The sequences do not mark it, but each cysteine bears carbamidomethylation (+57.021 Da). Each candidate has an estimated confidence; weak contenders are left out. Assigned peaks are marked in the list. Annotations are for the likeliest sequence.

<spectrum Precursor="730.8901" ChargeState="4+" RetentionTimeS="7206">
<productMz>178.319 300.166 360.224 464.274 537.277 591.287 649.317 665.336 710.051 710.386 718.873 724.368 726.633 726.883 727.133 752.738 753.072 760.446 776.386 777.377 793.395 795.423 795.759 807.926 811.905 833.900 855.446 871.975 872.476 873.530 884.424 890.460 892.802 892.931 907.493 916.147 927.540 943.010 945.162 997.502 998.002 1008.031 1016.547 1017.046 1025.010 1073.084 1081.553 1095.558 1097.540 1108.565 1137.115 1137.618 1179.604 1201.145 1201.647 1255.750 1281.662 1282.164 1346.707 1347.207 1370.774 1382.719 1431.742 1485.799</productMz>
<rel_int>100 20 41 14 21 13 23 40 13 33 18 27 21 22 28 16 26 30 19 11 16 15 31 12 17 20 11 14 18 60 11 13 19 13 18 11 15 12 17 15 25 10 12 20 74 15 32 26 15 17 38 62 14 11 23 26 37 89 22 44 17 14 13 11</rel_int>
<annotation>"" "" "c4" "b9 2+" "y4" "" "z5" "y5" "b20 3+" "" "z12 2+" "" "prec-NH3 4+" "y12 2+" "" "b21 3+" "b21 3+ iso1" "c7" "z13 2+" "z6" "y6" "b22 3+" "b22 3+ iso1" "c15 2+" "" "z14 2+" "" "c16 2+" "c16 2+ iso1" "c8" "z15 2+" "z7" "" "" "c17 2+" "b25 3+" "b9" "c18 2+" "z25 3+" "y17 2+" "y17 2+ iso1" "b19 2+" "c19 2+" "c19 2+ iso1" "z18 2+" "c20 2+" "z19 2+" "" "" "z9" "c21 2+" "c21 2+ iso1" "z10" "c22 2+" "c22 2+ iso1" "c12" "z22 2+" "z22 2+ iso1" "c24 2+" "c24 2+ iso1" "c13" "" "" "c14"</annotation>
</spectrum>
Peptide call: ASALRPFLAPLTDDEKAAFLQQYQAR
Confidence in the match: 99%
Modifications: none
Bond coverage: 19 of 25
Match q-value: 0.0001

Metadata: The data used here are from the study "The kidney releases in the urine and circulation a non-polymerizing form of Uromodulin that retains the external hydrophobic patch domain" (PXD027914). Sample conditions: organism: Homo sapiens; method: Orbitrap Fusion Lumos, trypsin digest, EThcD. The protease here was trypsin. Fragmentation mode: EThcD.